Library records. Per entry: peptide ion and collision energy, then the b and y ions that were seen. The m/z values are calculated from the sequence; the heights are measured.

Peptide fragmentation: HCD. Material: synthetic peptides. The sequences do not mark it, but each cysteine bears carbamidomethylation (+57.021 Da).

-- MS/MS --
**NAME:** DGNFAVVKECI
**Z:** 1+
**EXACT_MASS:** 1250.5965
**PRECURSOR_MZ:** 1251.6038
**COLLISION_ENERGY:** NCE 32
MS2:
173.056;2 [b2],
287.099;31 [b3],
292.133;23 [y2],
421.175;13 [y3],
434.167;31 [b4],
505.204;92 [b5],
549.270;100 [y4],
604.273;63 [b6],
648.339;62 [y5],
703.341;16 [b7],
747.407;14 [y6],
818.444;7 [y7],
831.436;5 [b8],
960.479;37 [b9],
965.512;3 [y8],
1120.509;8 [b10],
1136.577;4 [y10]

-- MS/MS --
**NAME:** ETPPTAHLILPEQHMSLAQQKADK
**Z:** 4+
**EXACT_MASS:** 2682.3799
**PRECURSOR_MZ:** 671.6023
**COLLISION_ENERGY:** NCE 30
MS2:
147.113;7 [y1],
231.098;14 [b2],
262.140;6 [y2],
333.177;9 [y3],
461.272;5 [y4],
505.252;2 [y13^3],
537.603;27 [y14^3],
560.295;2 [y10^2],
575.298;5 [y15^3],
589.330;5 [y5],
628.824;14 [y11^2],
692.854;7 [y12^2],
696.374;9 [y18^3],
717.389;6 [y6],
720.053;2 [y19^3],
753.735;5 [y20^3],
757.375;7 [y13^2],
786.086;46 [y21^3],
788.426;16 [y7],
805.901;93 [y14^2],
818.437;100 [y22^3],
862.443;32 [y15^2],
901.510;5 [y8],
918.985;17 [y16^2],
975.527;11 [y17^2],
988.542;26 [y9],
1044.057;2 [y18^2],
1119.583;15 [y10],
1256.642;2 [y11]

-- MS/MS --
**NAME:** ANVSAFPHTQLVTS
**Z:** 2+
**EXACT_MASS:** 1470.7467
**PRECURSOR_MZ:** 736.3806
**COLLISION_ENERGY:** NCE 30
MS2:
106.050;4 [y1],
186.087;100 [b2],
207.098;49 [y2],
285.156;23 [b3],
372.188;8 [b4],
443.225;5 [b5],
527.259;6 [b10^2],
583.801;5 [b11^2],
590.293;4 [b6],
785.415;6 [y7],
882.468;36 [y8],
925.453;4 [b9],
1029.536;23 [y9],
1053.511;14 [b10],
1100.573;8 [y10],
1166.595;22 [b11],
1187.605;25 [y11],
1265.664;18 [b12],
1286.674;5 [y12]

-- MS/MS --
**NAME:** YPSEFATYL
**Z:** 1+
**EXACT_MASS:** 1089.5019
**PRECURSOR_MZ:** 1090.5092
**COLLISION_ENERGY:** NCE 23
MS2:
295.165;3 [y2],
348.155;4 [b3],
396.213;3 [y3],
477.198;18 [b4],
614.318;7 [y5],
624.266;38 [b5],
695.304;79 [b6],
743.361;4 [y6],
796.351;86 [b7],
830.393;3 [y7],
927.446;13 [y8],
959.415;100 [b8]

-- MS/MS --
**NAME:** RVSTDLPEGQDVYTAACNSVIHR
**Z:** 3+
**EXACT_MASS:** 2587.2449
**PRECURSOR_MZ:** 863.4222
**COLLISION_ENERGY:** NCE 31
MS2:
175.119;13 [y1],
312.178;16 [y2],
363.206;3 [y6^2],
385.214;4 [b7^2],
425.262;14 [y3],
443.222;6 [y7^2],
478.246;4 [b9^2],
478.740;8 [y8^2],
514.259;5 [y9^2],
524.330;6 [y4],
542.275;3 [b10^2],
559.283;38 [b5],
564.783;8 [y10^2],
599.789;24 [b11^2],
611.362;11 [y5],
646.314;8 [y11^2],
649.323;10 [b12^2],
672.367;100 [b6],
695.848;3 [y12^2],
725.405;15 [y6],
730.854;2 [b13^2],
769.420;3 [b7],
781.378;5 [b14^2],
816.897;4 [b15^2],
885.436;39 [y7],
898.463;27 [b8],
955.484;10 [b9],
956.473;51 [y8],
958.950;5 [y17^2],
1015.492;3 [y18^2],
1027.510;44 [y9],
1083.543;10 [b10],
1128.558;53 [y10],
1198.570;54 [b11],
1291.621;46 [y11],
1297.638;26 [b12],
1390.690;7 [y12],
1460.702;6 [b13],
1505.717;5 [y13],
1632.786;4 [b15]

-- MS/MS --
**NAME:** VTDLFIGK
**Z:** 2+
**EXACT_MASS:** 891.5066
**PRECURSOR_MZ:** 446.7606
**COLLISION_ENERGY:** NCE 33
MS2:
147.113;20 [y1],
201.123;49 [b2],
204.134;96 [y2],
316.150;12 [b3],
317.218;92 [y3],
464.287;54 [y4],
577.371;45 [y5],
692.398;83 [y6],
793.445;100 [y7]

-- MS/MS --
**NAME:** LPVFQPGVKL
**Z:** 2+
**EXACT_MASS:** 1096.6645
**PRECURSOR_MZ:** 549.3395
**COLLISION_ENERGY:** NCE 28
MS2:
132.102;1 [y1],
211.144;14 [b2],
260.197;11 [y2],
310.213;5 [b3],
444.271;2 [y8^2],
457.281;2 [b4],
483.792;2 [b9^2],
492.797;100 [y9^2],
513.340;25 [y5],
585.340;7 [b5],
641.398;3 [y6],
739.414;2 [b7],
788.466;23 [y7],
838.482;8 [b8],
887.535;18 [y8],
984.588;10 [y9]

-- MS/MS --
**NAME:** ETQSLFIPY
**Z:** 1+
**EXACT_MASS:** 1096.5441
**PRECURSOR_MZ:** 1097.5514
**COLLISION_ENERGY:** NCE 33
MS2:
231.098;10 [b2],
279.134;100 [y2],
359.156;35 [b3],
392.218;20 [y3],
446.188;45 [b4],
559.272;85 [b5],
706.341;84 [b6],
819.425;14 [b7]

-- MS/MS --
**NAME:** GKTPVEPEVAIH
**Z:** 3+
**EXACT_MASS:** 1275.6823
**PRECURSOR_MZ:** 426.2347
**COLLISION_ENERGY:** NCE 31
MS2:
156.077;88 [y1],
186.124;16 [b2],
220.137;2 [y4^2],
242.150;6 [b5^2],
269.161;36 [y2],
287.171;12 [b3],
306.671;3 [b6^2],
333.184;100 [y6^2],
340.198;39 [y3],
355.198;5 [b7^2],
384.224;29 [b4],
439.266;42 [y4],
483.293;31 [b5],
568.309;29 [y5],
612.335;13 [b6],
665.362;44 [y6],
838.430;2 [b8]

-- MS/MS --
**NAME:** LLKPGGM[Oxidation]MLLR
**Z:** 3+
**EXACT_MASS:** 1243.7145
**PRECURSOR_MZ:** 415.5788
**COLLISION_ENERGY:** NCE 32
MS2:
175.119;20 [y1],
227.175;7 [b2],
288.203;14 [y2],
357.204;1 [b7^2],
401.287;18 [y3],
445.733;100 [y8^2],
509.780;35 [y9^2],
532.328;22 [y4],
566.366;2 [b6],
679.363;1 [y5],
713.401;2 [b7],
736.384;6 [y6],
793.406;21 [y7],
844.442;1 [b8],
890.459;64 [y8]

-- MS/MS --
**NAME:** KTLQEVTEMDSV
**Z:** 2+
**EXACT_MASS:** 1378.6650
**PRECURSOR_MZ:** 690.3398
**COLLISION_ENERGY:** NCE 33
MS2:
118.086;39 [y1],
205.118;100 [y2],
230.150;4 [b2],
320.145;9 [y3],
343.234;7 [b3],
400.729;6 [b7^2],
451.186;6 [y4],
465.251;3 [b8^2],
471.293;10 [b4],
600.335;19 [b5],
631.800;3 [b11^2],
699.404;34 [b6],
800.451;16 [b7],
929.494;42 [b8],
1060.534;10 [b9],
1175.561;19 [b10]

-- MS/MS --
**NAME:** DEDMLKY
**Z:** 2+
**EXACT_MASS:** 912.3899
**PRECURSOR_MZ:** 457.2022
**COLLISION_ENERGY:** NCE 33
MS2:
182.081;100 [y1],
245.077;59 [b2],
310.176;100 [y2],
360.104;76 [b3],
423.260;23 [y3],
491.144;8 [b4],
554.301;15 [y4],
669.328;33 [y5],
798.370;3 [y6]